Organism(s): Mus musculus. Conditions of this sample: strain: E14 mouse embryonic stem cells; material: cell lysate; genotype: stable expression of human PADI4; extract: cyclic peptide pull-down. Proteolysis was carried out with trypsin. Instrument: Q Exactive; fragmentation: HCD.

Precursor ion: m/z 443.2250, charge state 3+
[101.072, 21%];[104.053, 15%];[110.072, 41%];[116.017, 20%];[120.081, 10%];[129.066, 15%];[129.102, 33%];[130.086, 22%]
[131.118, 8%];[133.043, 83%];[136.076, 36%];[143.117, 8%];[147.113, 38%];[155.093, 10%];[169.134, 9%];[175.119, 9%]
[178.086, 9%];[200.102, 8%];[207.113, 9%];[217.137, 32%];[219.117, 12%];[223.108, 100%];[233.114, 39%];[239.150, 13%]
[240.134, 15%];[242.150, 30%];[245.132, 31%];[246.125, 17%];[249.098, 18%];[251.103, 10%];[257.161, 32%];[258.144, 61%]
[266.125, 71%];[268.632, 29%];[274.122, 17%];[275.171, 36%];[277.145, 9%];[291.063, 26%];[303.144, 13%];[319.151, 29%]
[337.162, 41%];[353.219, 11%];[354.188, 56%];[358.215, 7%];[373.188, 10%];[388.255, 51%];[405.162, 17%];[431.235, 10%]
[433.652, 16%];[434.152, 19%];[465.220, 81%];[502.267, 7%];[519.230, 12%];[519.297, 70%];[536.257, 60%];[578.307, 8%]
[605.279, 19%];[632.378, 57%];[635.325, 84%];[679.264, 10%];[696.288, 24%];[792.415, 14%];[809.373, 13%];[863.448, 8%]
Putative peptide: HQAQAC[+57.0215]LMLQK
Assignment confidence: almost certain
PTMs: carbamidomethylation on C6
Molecular formula: C55H94N18O16S2
Monoisotopic mass: 1326.6537 Da
Matched intensity: 68%
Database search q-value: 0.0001
Protein: Myb-binding protein 1A (Mybbp1a, Q7TPV4)
Protein's organism: Mus musculus
Precursor neutral mass: 1326.653 Da
Explained peaks: imm(C(cam)) at 133.04; b4 at 465.22; b2 at 266.13; y4 at 519.30; y2-17 at 258.14; b5 at 536.26; y5 at 632.38; y3 at 388.26; b3 at 337.16; imm(H) at 110.07; b4(2+) at 233.11; y1 at 147.11; y2 at 275.17; y1-18 at 129.10; y2-18 at 257.16; internal LM-28 at 217.14; internal LM at 245.13; internal LQ at 242.15; b3-18 at 319.15; b5(2+) at 268.63; b6 at 696.29; y1-17 at 130.09; imm(Q) at 101.07; b2-17 at 249.10; internal C[+57.0215]L-28 at 246.13; internal C[+57.0215]LM at 405.16; internal C[+57.0215]L at 274.12; imm(M) at 104.05; y6 at 792.42; b7 at 809.37; b5-17 at 519.23; internal MLQ at 373.19; b6-17 at 679.26; y7 at 863.45; internal QA at 200.10; y4-17 at 502.27; internal LML at 358.22